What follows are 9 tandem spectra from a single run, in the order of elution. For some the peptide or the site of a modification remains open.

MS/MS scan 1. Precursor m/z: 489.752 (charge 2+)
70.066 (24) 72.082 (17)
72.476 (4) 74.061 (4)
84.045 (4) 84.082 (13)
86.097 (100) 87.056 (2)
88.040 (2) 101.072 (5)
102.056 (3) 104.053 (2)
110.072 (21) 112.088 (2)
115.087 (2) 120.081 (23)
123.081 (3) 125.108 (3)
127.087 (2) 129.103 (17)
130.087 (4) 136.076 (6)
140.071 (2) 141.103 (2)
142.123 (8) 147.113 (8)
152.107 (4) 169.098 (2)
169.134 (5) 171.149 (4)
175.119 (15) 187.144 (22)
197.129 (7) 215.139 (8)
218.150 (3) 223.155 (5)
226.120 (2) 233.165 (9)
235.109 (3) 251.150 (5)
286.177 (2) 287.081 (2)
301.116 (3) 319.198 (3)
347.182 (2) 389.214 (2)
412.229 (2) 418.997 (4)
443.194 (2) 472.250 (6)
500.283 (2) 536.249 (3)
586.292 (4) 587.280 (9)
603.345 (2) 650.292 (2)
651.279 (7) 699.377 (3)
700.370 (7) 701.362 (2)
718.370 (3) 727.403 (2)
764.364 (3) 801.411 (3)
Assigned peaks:
mz,ion
175.119,y1 +R
389.214,y3 +VD
536.249,y4 +M[Oxidation]
651.279,y5 +N[Deamidated]
764.364,y6 +I
215.139,b2 +LT
472.250,y4-CH4SO
587.280,y5-CH4SO
801.411,y7-CH4SO
197.129,b2-H2O
187.144,a2
72.082,Imm-V
74.061,Imm-T
86.097,Imm-L/I
88.040,Imm-D
104.053,Imm-M
112.088,Imm-R-NH3
Best candidate: LTIN[Deamidated]M[Oxidation]VDR (0.70)

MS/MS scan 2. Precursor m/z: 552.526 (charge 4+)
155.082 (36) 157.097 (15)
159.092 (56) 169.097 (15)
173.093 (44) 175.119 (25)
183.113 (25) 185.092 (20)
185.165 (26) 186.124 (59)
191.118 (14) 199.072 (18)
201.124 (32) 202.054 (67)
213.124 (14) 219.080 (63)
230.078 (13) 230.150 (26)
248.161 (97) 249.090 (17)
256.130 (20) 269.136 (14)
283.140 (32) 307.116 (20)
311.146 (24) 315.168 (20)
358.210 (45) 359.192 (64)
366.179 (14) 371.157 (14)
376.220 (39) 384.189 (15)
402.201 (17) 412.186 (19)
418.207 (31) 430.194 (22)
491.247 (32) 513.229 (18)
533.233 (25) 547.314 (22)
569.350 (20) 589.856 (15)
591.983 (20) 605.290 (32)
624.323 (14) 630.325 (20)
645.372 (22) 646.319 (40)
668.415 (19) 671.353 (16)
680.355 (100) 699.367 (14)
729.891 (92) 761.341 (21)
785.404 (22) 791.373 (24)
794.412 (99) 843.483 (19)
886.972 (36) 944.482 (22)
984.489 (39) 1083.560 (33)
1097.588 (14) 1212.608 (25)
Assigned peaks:
mz,ion
248.161,y2 +TK
376.220,y3 +Q
491.247,y4 +D
605.290,y5 +N
791.373,y6 +W
680.355,y11²⁺
729.891,y12²⁺ +V
794.412,y13²⁺ +E
886.972,y15²⁺ +GK
944.482,y16²⁺ +N[Deamidated]
219.080,b2 +AM[Oxidation]
230.150,y2-H2O
358.210,y3-H2O
359.192,y3-NH3
671.353,y11-H2O²⁺
785.404,y13-H2O²⁺
155.082,b2-CH4SO
256.130,b3-CH4SO
371.157,b4-CH4SO
157.097,internal VG
186.124,internal GK
230.078,internal ND
249.090,internal M[Oxidation]T
315.168,internal GKE
402.201,internal TN[Deamidated]GK
430.194,internal N[Deamidated]GKE
159.092,Imm-W
Best candidate: AM[Oxidation]TN[Deamidated]GKEVGLRLEWNDQTK (0.40)

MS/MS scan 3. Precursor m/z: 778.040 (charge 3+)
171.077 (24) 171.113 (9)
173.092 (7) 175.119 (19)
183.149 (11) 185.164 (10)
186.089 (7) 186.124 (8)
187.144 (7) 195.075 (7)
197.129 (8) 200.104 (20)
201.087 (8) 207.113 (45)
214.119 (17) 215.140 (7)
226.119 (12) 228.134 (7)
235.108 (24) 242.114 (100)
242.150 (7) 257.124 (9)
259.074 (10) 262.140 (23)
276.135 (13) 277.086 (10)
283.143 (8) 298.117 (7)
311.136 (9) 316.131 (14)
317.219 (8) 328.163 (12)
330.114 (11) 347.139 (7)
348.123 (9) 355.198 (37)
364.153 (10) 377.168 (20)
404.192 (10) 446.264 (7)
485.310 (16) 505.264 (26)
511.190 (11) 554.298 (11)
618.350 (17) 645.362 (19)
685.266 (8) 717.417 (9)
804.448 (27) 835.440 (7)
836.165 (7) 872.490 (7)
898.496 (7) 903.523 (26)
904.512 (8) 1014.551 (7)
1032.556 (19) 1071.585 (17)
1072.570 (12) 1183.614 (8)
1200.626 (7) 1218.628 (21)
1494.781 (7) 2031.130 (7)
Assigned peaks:
mz,ion
262.140,y2 +DK
377.168,y3 +D
505.264,y4 +K
618.350,y5 +I
717.417,y6 +V
804.448,y7 +S
903.523,y8 +V
1032.556,y9 +E
1218.628,y10 +W
235.108,b2 +YA
364.153,b3 +E
511.190,b4 +M[Oxidation]
1014.551,y9-H2O
1200.626,y10-H2O
207.113,a2
328.163,internal AQQ
330.114,internal AEM[Oxidation]-H2O
347.139,internal M[Oxidation]AQ
348.123,internal AEM[Oxidation]
404.192,internal QQF
Best candidate: YAEM[Oxidation]AQQFQWEVSVIKDDK as its M+1 isotope (0.98)
Elemental formula: C104H155N25O34S; Bond coverage: 12 of 18

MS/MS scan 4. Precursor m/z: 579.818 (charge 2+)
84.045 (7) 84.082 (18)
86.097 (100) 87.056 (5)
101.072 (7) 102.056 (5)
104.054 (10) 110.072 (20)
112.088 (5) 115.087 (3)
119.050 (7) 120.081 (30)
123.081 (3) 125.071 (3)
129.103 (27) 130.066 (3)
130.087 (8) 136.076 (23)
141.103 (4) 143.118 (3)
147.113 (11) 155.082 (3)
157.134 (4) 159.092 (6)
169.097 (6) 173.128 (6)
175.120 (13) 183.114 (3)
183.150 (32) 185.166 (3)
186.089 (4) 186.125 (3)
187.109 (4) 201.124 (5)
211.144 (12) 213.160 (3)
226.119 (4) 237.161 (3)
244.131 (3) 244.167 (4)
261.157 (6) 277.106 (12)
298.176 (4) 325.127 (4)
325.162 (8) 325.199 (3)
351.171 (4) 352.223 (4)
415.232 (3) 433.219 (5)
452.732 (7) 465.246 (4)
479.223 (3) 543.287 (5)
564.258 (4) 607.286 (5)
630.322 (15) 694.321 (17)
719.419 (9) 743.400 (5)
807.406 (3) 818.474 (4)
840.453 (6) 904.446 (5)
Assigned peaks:
mz,ion
147.113,y1 +K
351.171,y3 +GM[Oxidation]
479.223,y5 +GA
607.286,y7 +GA
694.321,y8 +S
807.406,y9 +L
904.446,y10 +P
452.732,y10²⁺
352.223,b3 +[Formyl]-LLP
129.103,y1-H2O
130.087,y1-NH3
415.232,y5-CH4SO
543.287,y7-CH4SO
630.322,y8-CH4SO
743.400,y9-CH4SO
840.453,y10-CH4SO
237.161,b2-H2O
719.419,b8-H2O
186.089,internal GAG
298.176,internal PLS
84.082,Imm-K-NH3
86.097,Imm-L/I
104.054,Imm-M
Best candidate: [Formyl]-LLPLSGAGAGM[Oxidation]K (0.90)
Elemental formula: C50H87N13O16S; Bond coverage: 7 of 11

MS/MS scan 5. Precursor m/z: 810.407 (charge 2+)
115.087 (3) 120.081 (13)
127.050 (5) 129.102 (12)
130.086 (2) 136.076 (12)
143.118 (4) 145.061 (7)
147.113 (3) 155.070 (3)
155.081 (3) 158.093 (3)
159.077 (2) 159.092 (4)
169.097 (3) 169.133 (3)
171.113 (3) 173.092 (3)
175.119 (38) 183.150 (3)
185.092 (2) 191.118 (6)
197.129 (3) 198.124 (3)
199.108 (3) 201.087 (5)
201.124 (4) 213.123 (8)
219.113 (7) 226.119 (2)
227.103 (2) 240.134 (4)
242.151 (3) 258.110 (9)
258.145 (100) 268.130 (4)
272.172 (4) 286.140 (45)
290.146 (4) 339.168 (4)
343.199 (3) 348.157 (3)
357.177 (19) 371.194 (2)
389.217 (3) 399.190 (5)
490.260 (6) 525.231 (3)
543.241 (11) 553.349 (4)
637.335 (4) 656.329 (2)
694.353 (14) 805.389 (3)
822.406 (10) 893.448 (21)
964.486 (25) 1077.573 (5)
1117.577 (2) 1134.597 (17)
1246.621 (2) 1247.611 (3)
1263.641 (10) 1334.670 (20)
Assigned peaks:
mz,ion
175.119,y1 +R
290.146,y2 +D
389.217,y3 +V
490.260,y4 +T
637.335,y5 +F
694.353,y6 +G
822.406,y7 +Q
893.448,y8 +A
964.486,y9 +A
1077.573,y10 +L
1134.597,y11 +G
1263.641,y12 +E
1334.670,y13 +A
286.140,b2 +[Carbamidomethyl]-DI
357.177,b3 +A
543.241,b5 +EG
656.329,b6 +L
158.093,y1-NH3
805.389,y7-NH3
1117.577,y11-NH3
1246.621,y12-NH3
268.130,b2-H2O
339.168,b3-H2O
525.231,b5-H2O
145.061,a1
258.145,a2
143.118,internal GL-CO
171.113,internal GL
173.092,internal AE-CO
201.087,internal AE
201.124,internal TV
242.151,internal GLA
258.110,internal AEG
371.194,internal IAEG
120.081,Imm-F
Best candidate: [Carbamidomethyl]-DIAEGLAAQGFTVDR (0.35); else D[Carbamidomethyl]IAEGLAAQGFTVDR (0.35)
The site of the modification is ambiguous.

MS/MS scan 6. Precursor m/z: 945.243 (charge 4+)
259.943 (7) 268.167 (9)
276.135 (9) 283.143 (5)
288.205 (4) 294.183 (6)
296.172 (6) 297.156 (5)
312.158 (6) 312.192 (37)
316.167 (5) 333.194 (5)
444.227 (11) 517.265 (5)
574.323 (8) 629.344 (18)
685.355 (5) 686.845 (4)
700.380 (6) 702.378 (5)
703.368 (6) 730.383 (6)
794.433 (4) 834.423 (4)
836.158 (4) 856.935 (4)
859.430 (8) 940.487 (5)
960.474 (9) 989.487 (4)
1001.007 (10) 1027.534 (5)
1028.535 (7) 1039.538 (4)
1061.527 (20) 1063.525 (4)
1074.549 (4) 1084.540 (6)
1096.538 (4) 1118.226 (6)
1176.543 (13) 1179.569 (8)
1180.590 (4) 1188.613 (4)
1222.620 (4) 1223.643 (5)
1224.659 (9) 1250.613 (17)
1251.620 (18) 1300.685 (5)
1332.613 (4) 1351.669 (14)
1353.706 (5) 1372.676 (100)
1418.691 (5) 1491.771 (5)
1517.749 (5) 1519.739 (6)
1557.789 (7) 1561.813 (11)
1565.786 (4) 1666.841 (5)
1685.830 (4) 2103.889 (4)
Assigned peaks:
mz,ion
730.383,y6
859.430,y7 +E
960.474,y8 +T
1061.527,y9 +T
1176.543,y10 +D
1372.676,y12 +PV
686.845,y12²⁺
1557.789,y14 +GK
1685.830,y15 +Q
1001.007,y18²⁺ +PAF
312.192,b3 +TIP
703.368,b12²⁺
1300.685,b24²⁺
834.423,y15-H2O²⁺
1027.534,y19-H2O²⁺
1084.540,y20-NH3²⁺
1517.749,y27-H2O²⁺
294.183,b3-H2O
940.487,p-NH3⁴⁺
276.135,internal FQ
312.158,internal PVD
316.167,internal PAF
444.227,internal PAFQ
629.344,internal PAFQGK
Best candidate: TIPITPTFQSYRDALAPAFQGKPVDTTEENLQAR as its M+2 isotope (0.90)
Elemental formula: C168H263N45O54; Bond coverage: 11 of 33

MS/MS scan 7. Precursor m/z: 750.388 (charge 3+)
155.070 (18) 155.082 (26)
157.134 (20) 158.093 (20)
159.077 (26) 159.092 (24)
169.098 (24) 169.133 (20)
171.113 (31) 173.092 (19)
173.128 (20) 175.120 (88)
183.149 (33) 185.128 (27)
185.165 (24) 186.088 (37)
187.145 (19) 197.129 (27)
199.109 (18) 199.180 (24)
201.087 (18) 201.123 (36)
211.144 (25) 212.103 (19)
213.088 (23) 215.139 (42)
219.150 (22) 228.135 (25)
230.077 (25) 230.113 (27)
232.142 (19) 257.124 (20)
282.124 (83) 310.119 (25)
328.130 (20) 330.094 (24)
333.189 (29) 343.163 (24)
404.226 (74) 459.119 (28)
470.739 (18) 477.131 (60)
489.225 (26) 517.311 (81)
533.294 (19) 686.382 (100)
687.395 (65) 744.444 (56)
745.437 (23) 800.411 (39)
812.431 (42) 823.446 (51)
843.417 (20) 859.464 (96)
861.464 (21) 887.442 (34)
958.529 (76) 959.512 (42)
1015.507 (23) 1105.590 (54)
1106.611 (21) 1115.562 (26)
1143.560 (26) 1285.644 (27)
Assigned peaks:
mz,ion
175.120,y1 +R
232.142,y2 +G
333.189,y3 +T
404.226,y4 +A
517.311,y5 +L
744.444,y7 +NL
859.464,y8 +D
958.529,y9 +V
489.225,b4
800.411,b7 +PTI
887.442,b8 +S
1015.507,b10 +AG
1143.560,b11 +Q
158.093,y1-NH3
823.446,b8-CH4SO
470.739,b9-H2O²⁺
1115.562,a11
212.103,internal ATG-H2O
230.113,internal ATG
257.124,internal AGQ
343.163,internal DNL
Best candidate: M[Oxidation]NARPTISAGQFVDNLLATGR as its M+1 isotope (0.98)
Elemental formula: C95H158N30O31S; Bond coverage: 13 of 20

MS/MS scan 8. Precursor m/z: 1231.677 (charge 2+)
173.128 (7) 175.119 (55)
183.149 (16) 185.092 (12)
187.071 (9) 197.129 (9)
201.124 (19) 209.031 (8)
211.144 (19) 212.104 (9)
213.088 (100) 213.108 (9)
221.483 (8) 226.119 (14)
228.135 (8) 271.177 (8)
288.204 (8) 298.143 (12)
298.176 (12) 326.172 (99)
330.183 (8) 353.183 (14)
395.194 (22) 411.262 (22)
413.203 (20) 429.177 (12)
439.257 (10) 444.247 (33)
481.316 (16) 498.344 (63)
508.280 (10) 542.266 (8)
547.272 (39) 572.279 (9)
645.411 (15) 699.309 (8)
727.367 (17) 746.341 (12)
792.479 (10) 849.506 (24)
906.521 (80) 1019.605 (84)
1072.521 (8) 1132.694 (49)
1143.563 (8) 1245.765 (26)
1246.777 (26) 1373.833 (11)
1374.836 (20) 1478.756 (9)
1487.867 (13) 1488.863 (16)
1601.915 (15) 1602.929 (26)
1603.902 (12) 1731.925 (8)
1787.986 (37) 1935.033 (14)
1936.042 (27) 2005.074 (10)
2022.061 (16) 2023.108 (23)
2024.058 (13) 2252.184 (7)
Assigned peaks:
mz,ion
175.119,y1 +R
288.204,y2 +L
498.344,y4 +PL
645.411,y5 +F
792.479,y6 +F
849.506,y7 +G
906.521,y8 +G
1019.605,y9 +L
1132.694,y10 +I
1245.765,y11 +L
1373.833,y12 +Q
1487.867,y13 +N
1601.915,y14 +N
1787.986,y16 +GE
1935.033,y17 +F
2022.061,y18 +S
211.144,b2 +IP
326.172,b3 +D
439.257,b4 +L
271.177,y2-NH3
481.316,y4-NH3
2005.074,y18-NH3
508.280,b5-H2O
183.149,a2
298.176,a3
411.262,a4
173.128,internal LS-CO
185.092,internal PD-CO
187.071,internal GE
201.124,internal LS
213.088,internal PD
228.135,internal LGG
413.203,internal PDLS
1246.777,y11 13C
1374.836,y12 13C
1488.863,y13 13C
1602.929,y14 13C
1936.042,y17 13C
Best candidate: IPDLSFGENNQLILGGFFPLLR as its M+2 isotope (0.99)
Elemental formula: C116H178N28O31; Bond coverage: 18 of 21

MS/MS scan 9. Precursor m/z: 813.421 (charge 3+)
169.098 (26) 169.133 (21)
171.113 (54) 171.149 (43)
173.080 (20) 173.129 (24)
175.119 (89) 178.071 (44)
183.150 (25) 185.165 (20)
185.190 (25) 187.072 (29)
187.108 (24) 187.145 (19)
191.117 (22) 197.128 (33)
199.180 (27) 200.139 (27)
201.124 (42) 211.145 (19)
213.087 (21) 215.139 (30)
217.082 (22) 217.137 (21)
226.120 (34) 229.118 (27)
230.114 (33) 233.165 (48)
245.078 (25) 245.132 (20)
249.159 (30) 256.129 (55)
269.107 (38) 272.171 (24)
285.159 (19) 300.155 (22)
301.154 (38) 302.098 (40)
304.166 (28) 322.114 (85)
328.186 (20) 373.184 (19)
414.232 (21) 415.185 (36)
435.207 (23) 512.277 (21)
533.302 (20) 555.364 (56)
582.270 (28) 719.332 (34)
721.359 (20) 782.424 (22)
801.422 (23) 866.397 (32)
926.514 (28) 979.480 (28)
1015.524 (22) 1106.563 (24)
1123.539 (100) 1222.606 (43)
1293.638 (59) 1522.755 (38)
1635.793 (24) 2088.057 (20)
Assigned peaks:
mz,ion
175.119,y1 +R
304.166,y2 +E
435.207,y3 +M
582.270,y4 +F
719.332,y5 +H
866.397,y6 +F
979.480,y7 +L
1123.539,y9 +GS
1222.606,y10 +V
1293.638,y11 +A
1522.755,y13 +TQ
171.113,b2 +IG
300.155,b3 +E
415.185,b4 +D
1015.524,b10
301.154,internal TQA
302.098,internal GED
414.232,internal LTQA
Best candidate: IGEDLSSVLTQAVGSLFHFMER as its M+2 isotope (0.99)
Elemental formula: C108H170N28O34S; Bond coverage: 15 of 21

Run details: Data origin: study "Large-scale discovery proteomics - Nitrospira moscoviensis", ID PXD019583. Source organism: Nitrospira moscoviensis. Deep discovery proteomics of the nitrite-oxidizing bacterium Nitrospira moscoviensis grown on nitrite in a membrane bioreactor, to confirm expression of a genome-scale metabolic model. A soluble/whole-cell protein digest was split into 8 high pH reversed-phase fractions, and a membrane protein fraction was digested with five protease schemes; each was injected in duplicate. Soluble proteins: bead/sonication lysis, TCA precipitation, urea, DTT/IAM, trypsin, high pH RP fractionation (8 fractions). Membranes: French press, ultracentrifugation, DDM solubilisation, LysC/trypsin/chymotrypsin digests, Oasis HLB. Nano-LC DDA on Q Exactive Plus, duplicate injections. Sample details: strain: M-1; genome: NZ_CP011801.1; material: cells; medium: NOB mineral salts medium with nitrite; setting: membrane bioreactor, steady state; extract: membrane protein fraction (DDM solubilised). Digestion was done with trypsin.